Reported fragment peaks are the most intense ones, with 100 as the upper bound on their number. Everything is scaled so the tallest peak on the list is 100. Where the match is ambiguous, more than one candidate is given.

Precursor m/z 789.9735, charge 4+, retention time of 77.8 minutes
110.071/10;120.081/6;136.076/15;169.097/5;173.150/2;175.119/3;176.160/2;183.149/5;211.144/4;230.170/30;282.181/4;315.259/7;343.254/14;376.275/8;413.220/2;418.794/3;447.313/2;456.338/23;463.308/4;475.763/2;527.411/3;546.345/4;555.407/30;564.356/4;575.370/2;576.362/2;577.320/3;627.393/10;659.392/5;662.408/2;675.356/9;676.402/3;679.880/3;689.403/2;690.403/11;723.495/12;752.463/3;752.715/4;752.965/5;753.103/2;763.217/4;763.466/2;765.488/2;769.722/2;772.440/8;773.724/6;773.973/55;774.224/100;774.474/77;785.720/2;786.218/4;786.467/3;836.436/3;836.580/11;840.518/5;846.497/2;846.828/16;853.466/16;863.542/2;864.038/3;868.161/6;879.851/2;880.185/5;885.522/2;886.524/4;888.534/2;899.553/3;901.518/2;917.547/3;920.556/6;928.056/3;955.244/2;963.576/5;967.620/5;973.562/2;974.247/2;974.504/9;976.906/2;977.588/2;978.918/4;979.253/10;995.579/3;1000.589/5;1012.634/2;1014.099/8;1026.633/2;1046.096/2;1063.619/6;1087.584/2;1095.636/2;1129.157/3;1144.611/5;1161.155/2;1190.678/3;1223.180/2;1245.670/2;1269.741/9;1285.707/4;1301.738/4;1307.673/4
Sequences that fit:
1. [+229.1629]-ILVPALMVTAEK[+229.1629]DIVLRPEM[+15.9949]SK[+229.1629] - 99%
PTMs: a TMT 6/10/11-plex tag on the N-terminus, a TMT 6/10/11-plex tag on K12, oxidation on M20 and a TMT 6/10/11-plex tag on K22
Elemental formula: C134[13C]12H253N30[15N]3O38S2
Error: +0.5 ppm
Matched intensity: 64%
Bonds covered: 13 of 21
From protein: Bifunctional epoxide hydrolase 2 (Ephx2, P34914)
Organism: Mus musculus
Precursor neutral mass: 3155.865 Da
Fragment assignments:
y1 +K[+229.1629] 376.275
y2 +S 463.308
y5 +PEM[+15.9949] 836.436
y9^2 659.392
y13^2 995.579
y14^2 +T 1046.096
y15^2 +V 1095.636
y16^2 +M 1161.155
y19^2 +PAL 1301.738
y19^3 868.161
b1 +[+229.1629]-I 343.254
b2 +L 456.338
b3 +V 555.407
b5 +PA 723.495
b6 +L 836.580
b7 +M 967.620
b13^2 920.556
b15^2 +IV 1026.633
y3-64 546.345
y5-64 772.440
y9-64^2 627.393
y11-18^2 886.524
y13-64^2 963.576
y14-64^2 1014.099
y16-64^2 1129.157
y19-64^2 1269.741
a1 315.259
a3 527.411
precursor-64^4 773.973
precursor-17^4 785.720
int PAL 282.181
int PALM 413.220
tag ion 230.170
precursor-64^4 isotope 774.224
precursor-64^4 2nd isotope 774.474
Further peaks fit a co-eluting peptide: [+229.1629]-SPYLYPLYGLGELPQGFAR (3+), giving y1 175.119, b3 577.320, y6 675.356, b4 690.403, b5 853.466, y9 974.504, y10 1087.584, y11 1144.611, y12 1307.673

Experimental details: Sample from Mus musculus. Sample conditions: strain: C57BL/6N; sex: male and female mixed in TMT set. Digestion of the proteins employed trypsin. Precursors were fragmented using HCD; instrument: Orbitrap Exploris 240.